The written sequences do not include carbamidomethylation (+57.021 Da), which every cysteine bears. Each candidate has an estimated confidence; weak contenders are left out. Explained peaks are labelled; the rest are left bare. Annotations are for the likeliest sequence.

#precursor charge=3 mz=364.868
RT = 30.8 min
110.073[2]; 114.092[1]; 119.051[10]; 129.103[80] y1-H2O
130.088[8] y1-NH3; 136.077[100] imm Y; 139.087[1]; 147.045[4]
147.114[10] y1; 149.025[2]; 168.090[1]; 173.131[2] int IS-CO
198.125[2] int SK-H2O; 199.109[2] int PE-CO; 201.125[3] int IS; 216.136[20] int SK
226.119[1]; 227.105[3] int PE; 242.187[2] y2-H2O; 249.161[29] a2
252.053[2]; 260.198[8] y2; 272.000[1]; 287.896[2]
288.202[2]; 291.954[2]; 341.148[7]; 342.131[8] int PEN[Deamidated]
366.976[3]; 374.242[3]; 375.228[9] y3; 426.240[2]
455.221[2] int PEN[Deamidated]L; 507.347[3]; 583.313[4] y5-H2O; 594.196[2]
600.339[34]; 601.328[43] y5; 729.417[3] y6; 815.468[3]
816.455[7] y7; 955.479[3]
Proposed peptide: YISKPEN[Deamidated]LK (prob. 0.99)
Modified residues: deamidation on N7
Formula: C50H81N11O16
Calculated mass: 1091.5863 Da
Backbone bonds with an ion: 6 of 8

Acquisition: Organism(s): Homo sapiens. The peptides result from digestion with trypsin. The data were collected using HCD fragmentation.